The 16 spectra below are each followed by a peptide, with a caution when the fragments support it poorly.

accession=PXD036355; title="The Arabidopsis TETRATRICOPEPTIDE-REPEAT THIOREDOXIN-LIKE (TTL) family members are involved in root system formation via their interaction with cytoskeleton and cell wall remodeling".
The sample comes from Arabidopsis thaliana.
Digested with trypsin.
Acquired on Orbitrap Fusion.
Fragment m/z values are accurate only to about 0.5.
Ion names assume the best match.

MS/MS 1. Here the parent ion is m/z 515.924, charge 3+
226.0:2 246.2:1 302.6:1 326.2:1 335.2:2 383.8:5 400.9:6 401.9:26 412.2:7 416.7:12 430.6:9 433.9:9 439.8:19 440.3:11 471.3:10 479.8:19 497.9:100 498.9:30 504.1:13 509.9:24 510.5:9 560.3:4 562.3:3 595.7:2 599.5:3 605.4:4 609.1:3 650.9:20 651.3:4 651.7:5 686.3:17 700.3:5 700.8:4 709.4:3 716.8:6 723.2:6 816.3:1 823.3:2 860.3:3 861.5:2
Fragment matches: 471.3 = y4, 599.5 = y5 +Q, 686.3 = y6 +S, 823.3 = y7 +H, 412.2 = y7++, 562.3 = y9++ +HY, 439.8 = y10+++ +H[Carbamidomethyl], 716.8 = y11++ +D, 560.3 = b4, 723.2 = b5 +Y, 860.3 = b6 +H, 430.6 = b6++, 650.9 = b10++, 700.3 = b11++ +V, 509.9 = precursor-H2O+++
Possible identities:
- LDH[Carbamidomethyl]HYHSQPQVK	uncertain, 60%
- LDHH[Carbamidomethyl]YHSQPQVK	outside chance, 10%
- LD[Carbamidomethyl]HHYHSQPQVK	outside chance, 5%
Too few site-determining ions to place the modification firmly.

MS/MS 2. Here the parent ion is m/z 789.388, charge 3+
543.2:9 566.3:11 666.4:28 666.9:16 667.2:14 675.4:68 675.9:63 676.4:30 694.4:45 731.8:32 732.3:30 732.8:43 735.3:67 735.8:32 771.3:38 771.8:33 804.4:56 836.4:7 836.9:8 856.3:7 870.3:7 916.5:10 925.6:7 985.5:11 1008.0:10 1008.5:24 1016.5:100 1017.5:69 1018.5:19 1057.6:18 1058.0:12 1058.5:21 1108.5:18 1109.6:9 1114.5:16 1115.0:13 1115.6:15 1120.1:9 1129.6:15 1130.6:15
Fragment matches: 804.4 = y8, 1016.5 = y10 +PD, 1129.6 = y11 +L, 836.9 = y16++, 1008.5 = y19++ +SQQ, 1057.6 = y20++ +V, 1114.5 = y21++ +N, 566.3 = b5, 694.4 = b6 +Q, 1108.5 = b10, 675.4 = b12++ +KL, 1017.5 = y10 isotope, 1109.6 = b10 isotope
Possible identities:
- HNVSQQPSTEKLPDPEAMASAK as its M+1 isotope	probable, 90%
Molecular formula: C99H161N29O36S; Matched intensity: 43%; Backbone bonds with an ion: 9 of 21

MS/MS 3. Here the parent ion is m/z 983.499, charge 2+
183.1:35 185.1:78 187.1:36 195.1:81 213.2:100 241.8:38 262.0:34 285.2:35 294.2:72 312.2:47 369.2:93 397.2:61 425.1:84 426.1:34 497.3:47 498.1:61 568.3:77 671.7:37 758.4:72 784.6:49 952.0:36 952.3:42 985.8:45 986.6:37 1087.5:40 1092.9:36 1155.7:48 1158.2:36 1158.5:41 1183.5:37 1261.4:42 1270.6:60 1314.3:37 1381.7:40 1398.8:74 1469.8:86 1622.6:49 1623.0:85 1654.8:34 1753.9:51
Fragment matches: 262.0 = y2 +DK, 425.1 = y3 +Y, 758.4 = y6 +SFV, 1155.7 = y11, 1270.6 = y12 +D, 1398.8 = y13 +Q, 1469.8 = y14 +A, 1654.8 = y16 +GQ, 1753.9 = y17 +V, 213.2 = b2 +[Delta:H(2)C(2)]-VS, 312.2 = b3 +V, 369.2 = b4 +G, 497.3 = b5 +Q, 568.3 = b6 +A, 195.1 = b2-H2O, 294.2 = b3-H2O, 185.1 = a2
Possible identities:
- [Delta:H(2)C(2)]-VSVGQAQDGIGAVSFVYDK	probable, 90%
Matched intensity: 54%; Backbone bonds with an ion: 10 of 18

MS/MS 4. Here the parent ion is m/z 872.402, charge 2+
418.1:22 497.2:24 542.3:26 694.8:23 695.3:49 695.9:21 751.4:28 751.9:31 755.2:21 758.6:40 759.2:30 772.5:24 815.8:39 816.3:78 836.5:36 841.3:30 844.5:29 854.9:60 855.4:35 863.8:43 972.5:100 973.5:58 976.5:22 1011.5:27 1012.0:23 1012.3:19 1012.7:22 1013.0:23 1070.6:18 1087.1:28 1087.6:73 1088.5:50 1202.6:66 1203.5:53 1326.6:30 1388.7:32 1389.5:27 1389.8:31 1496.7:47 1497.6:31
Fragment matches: 418.1 = y4, 972.5 = y9, 1087.6 = y10 +D, 1202.6 = y11 +D, 1388.7 = y12 +W, 695.3 = y12++, 751.4 = y13++ +L, 542.3 = b5, 772.5 = b7 +DD, 1326.6 = b12, 1496.7 = b14 +AV, 1070.6 = y10-NH3, 973.5 = y9 isotope, 1088.5 = y10 isotope, 1203.5 = y11 isotope, 1389.5 = y12 isotope, 1497.6 = b14 isotope
Possible identities:
- GANLWDDGSTH[Carbamidomethyl]DAVTK	outside chance, 30%

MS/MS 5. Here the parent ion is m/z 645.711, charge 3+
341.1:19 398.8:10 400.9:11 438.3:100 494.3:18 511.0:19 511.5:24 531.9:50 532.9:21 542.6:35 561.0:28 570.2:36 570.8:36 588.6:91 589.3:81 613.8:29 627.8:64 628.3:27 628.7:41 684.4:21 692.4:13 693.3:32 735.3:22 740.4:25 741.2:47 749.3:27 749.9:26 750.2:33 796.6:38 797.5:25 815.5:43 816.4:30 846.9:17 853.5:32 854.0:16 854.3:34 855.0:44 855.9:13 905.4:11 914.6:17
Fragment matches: 341.1 = y3 +PPK, 438.3 = y4 +P, 815.5 = y7 +YTI, 914.6 = y8 +V, 570.8 = y10++ +PQ, 853.5 = y15++, 796.6 = b7, 398.8 = b7++, 511.5 = b9++ +PQ, 561.0 = b10++ +V, 693.3 = b12++ +YT, 749.3 = b13++ +I, 846.9 = b15++ +PP, 797.5 = b7 isotope
Possible identities:
- TKGRPK[Carbamidomethyl]APQVYTIPPPK	favoured, 65%
- TK[Carbamidomethyl]GRPKAPQVYTIPPPK	outside chance, 5%
Too few site-determining ions to place the modification firmly.

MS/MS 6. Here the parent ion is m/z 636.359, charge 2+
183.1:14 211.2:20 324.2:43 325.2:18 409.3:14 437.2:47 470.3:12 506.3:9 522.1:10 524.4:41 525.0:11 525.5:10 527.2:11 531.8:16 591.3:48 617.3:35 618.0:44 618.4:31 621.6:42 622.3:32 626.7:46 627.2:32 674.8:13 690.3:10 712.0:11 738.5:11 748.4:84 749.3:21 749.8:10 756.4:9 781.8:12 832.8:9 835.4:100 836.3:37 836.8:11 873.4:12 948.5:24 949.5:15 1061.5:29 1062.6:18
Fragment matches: 409.3 = y3 +AYR, 748.4 = y7, 835.4 = y8 +S, 948.5 = y9 +I, 1061.5 = y10 +L, 531.8 = y10++, 211.2 = b2 +[Delta:H(2)C(2)]-AI, 324.2 = b3 +L, 437.2 = b4 +I, 524.4 = b5 +S, 506.3 = b5-H2O, 183.1 = a2, 627.2 = precursor-H2O++, 749.3 = y7 isotope, 836.3 = y8 isotope, 949.5 = y9 isotope, 1062.6 = y10 isotope
Possible identities:
- [Delta:H(2)C(2)]-AILISPGNAAYR	favoured, 80%

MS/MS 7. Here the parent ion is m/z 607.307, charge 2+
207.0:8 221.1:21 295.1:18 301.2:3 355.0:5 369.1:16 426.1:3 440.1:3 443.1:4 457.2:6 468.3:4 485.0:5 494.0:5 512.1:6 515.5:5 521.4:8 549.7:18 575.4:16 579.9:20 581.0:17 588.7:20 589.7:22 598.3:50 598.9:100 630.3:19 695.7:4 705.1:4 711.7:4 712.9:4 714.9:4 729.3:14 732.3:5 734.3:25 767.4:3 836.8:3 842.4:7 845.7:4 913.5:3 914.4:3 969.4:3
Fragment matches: 426.1 = y3 +H[Carbamidomethyl]GR, 630.3 = y5 +GF, 729.3 = y6 +V, 842.4 = y7 +I, 913.5 = y8 +A, 301.2 = b3 +QGD, 355.0 = b4-NH3, 598.3 = precursor-H2O++
Possible identities:
- QGDAIVGFH[Carbamidomethyl]GR	favoured, 65%

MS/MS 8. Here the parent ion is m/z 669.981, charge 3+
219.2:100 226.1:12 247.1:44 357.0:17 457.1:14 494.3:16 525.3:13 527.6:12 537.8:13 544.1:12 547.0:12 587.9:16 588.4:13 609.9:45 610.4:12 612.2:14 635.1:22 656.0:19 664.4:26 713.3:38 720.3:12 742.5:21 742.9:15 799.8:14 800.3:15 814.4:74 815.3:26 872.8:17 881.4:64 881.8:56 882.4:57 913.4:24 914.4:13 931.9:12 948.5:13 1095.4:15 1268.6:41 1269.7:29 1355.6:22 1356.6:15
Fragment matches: 713.3 = y6, 814.4 = y7 +T, 913.4 = y8 +V, 457.1 = y8++, 1268.6 = y11 +PEE, 635.1 = y11++, 1355.6 = y12 +S, 742.5 = y13++ +K, 800.3 = y14++ +D, 881.4 = y15++ +Y, 587.9 = y15+++, 247.1 = b2 +FV, 525.3 = b4 +YD, 1095.4 = b9, 931.9 = b16++, 219.2 = a2, 872.8 = y15-NH3++ or y15-H2O++, 815.3 = y7 isotope, 914.4 = y8 isotope, 1269.7 = y11 isotope, 1356.6 = y12 isotope
Possible identities:
- FVYDKSPEEVTGEEH[Carbamidomethyl]GK	uncertain, 45%
- FVYDKSPEEVTGEE[Carbamidomethyl]HGK	outside chance, 20%
- FVYDKSPEEVTGE[Carbamidomethyl]EHGK	outside chance, 5%
Too few site-determining ions to place the modification firmly.

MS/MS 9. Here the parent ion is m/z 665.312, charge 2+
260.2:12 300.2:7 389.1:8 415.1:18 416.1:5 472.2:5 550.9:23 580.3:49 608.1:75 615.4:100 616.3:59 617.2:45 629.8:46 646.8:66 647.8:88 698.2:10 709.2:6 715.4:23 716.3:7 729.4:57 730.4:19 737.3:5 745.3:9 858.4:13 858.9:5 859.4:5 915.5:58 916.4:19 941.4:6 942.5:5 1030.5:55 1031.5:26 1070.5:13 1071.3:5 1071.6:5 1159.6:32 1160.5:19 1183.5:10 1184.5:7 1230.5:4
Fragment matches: 260.2 = y2 +LK, 389.1 = y3 +E, 615.4 = y5 +PE, 729.4 = y6 +N, 858.4 = y7 +E, 915.5 = y8 +G, 1030.5 = y9 +N[Deamidated], 1159.6 = y10 +E, 580.3 = y10++, 1230.5 = y11 +A, 300.2 = b3 +VAE, 415.1 = b4 +N[Deamidated], 472.2 = b5 +G, 715.4 = b7 +EN, 941.4 = b9 +PE, 1070.5 = b10 +E, 1183.5 = b11 +L, 698.2 = b7-NH3, 416.1 = b4 isotope, 716.3 = b7 isotope, 730.4 = y6 isotope, 916.4 = y8 isotope, 1031.5 = y9 isotope, 1160.5 = y10 isotope, 1184.5 = b11 isotope
Possible identities:
- VAEN[Deamidated]GENPEELK	secure, 99%
Molecular formula: C55H88N14O24; Matched intensity: 57%; Backbone bonds with an ion: 10 of 11

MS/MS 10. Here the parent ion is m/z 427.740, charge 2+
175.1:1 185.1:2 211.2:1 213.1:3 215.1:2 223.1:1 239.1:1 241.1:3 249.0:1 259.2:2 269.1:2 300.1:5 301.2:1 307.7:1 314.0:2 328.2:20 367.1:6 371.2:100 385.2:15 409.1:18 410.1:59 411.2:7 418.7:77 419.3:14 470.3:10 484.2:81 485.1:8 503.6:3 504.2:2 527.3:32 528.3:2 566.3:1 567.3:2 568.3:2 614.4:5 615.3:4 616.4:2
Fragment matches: 371.2 = y3 +PVR, 213.1 = b2 +[Delta:H(2)C(2)]-SV, 300.1 = b3 +S, 484.2 = b5 +PS, 418.7 = precursor-H2O++, 485.1 = b5 isotope
Possible identities:
- [Delta:H(2)C(2)]-SVSPSPVR	favoured, 75%

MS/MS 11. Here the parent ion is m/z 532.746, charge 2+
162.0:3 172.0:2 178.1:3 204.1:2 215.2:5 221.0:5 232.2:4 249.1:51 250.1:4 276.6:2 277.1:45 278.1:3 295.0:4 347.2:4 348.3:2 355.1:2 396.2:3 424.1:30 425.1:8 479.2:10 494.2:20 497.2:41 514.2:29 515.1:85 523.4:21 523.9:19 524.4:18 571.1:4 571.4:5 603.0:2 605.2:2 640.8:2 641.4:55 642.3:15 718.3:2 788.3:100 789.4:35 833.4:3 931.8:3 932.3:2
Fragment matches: 232.2 = y2 +GR, 347.2 = y3 +D, 494.2 = y4 +F, 641.4 = y5 +F, 788.3 = y6 +F, 277.1 = b2 +[Delta:H(2)C(2)]-SY, 424.1 = b3 +F, 571.4 = b4 +F, 718.3 = b5 +F, 833.4 = b6 +D, 215.2 = y2-NH3, 249.1 = a2, 396.2 = a3, 523.9 = precursor-H2O++, 425.1 = b3 isotope, 642.3 = y5 isotope, 789.4 = y6 isotope
Possible identities:
- [Delta:H(2)C(2)]-SYFFFDGR	favoured, 65%

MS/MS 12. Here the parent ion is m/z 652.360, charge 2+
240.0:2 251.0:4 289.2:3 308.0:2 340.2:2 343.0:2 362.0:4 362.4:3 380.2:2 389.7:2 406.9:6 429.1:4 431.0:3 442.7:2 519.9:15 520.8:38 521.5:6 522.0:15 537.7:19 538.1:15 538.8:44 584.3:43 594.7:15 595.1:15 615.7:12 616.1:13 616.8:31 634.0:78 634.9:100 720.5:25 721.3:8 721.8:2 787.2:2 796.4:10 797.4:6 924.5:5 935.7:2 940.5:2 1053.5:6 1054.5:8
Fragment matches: 584.3 = y5, 796.4 = y7 +PD, 924.5 = y8 +K, 1053.5 = y9 +E, 380.2 = b3 +HLE, 720.5 = b6 +KPD, 389.7 = y7-H2O++, 362.0 = b3-H2O, 721.3 = b6 isotope, 797.4 = y7 isotope
Possible identities:
- HLEKPDPSKPR	favoured, 70%

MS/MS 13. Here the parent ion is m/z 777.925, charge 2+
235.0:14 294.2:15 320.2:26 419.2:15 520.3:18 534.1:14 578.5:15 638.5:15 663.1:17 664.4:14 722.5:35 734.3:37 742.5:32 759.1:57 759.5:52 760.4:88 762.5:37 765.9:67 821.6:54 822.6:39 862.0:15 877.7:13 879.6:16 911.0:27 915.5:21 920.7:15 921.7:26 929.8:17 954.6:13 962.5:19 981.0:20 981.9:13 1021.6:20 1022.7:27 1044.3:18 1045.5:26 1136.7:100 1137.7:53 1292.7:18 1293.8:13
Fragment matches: 294.2 = y2 +FK, 520.3 = y4 +LI, 722.5 = y6 +TT, 821.6 = y7 +V, 920.7 = y8 +V, 1021.6 = y9 +T, 1136.7 = y10 +D, 1292.7 = y12 +GV, 320.2 = b3 +N[Deamidated]FG, 419.2 = b4 +V, 534.1 = b5 +D, 734.3 = b7 +TV, 235.0 = a2, 1137.7 = y10 isotope, 1293.8 = y12 isotope
Possible identities:
- N[Deamidated]FGVDTVVTTLIFK	probable, 85%
Molecular formula: C73H115N15O22; Matched intensity: 39%; Backbone bonds with an ion: 9 of 13

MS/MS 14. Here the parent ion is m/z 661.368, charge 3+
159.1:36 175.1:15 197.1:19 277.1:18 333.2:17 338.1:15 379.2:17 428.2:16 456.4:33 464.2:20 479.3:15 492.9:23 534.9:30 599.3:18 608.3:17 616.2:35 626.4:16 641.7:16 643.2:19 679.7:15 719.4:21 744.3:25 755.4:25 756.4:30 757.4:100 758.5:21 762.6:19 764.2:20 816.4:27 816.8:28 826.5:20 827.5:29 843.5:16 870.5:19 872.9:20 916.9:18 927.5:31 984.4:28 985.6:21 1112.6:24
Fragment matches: 479.3 = y3 +FK[Carbamidomethyl]K, 608.3 = y4 +E, 755.4 = y5 +F, 826.5 = y6 +A, 927.5 = y7 +T, 984.4 = y8 +G, 492.9 = y8++, 1112.6 = y10 +GA, 641.7 = y12++ +GI, 764.2 = y14++ +PF, 456.4 = b4, 277.1 = b5++ +P, 757.4 = b7 +FG, 379.2 = b7++, 870.5 = b8 +I, 464.2 = b9++ or y7++, 758.5 = b7 isotope, 985.6 = y8 isotope
Possible identities:
- RVSIPFGIGAGTAFEFK[Carbamidomethyl]K	favoured, 65%

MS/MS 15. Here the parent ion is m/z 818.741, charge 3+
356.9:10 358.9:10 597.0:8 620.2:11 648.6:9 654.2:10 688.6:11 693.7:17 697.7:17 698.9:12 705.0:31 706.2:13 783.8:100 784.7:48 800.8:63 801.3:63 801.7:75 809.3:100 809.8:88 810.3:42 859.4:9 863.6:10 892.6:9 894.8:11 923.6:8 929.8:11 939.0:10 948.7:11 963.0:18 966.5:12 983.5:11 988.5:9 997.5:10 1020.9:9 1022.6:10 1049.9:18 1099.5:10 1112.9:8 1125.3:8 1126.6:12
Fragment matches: 654.2 = y6, 801.3 = y7 +F, 688.6 = y12++, 923.6 = b9, 705.0 = b14++
Possible identities:
- GKSPIAKQLPGESDQDFADFSSK as its M+2 isotope	uncertain, 60%

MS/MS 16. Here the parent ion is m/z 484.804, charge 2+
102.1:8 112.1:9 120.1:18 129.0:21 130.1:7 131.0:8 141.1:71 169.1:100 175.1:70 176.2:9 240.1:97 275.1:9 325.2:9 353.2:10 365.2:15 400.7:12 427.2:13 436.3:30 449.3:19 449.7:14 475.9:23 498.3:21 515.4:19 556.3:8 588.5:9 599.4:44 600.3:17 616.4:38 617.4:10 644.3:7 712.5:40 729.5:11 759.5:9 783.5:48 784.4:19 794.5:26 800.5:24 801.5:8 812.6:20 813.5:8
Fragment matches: 175.1 = y1 +R, 515.4 = y4 +ALR, 616.4 = y5 +T, 729.5 = y6 +L, 800.5 = y7 +A, 169.1 = b2 +[Delta:H(2)C(2)]-AA, 240.1 = b3 +A, 353.2 = b4 +L, 794.5 = b8, 599.4 = y5-NH3, 712.5 = y6-NH3, 783.5 = y7-NH3, 141.1 = a2, 325.2 = a4, 427.2 = y3-NH3 or y8-H2O++, 436.3 = b5-H2O or y8++, 475.9 = precursor-H2O++, 600.3 = y5-NH3 isotope, 617.4 = y5 isotope, 784.4 = y7-NH3 isotope, 801.5 = y7 isotope
Possible identities:
- [Delta:H(2)C(2)]-AAALTALRR	favoured, 70%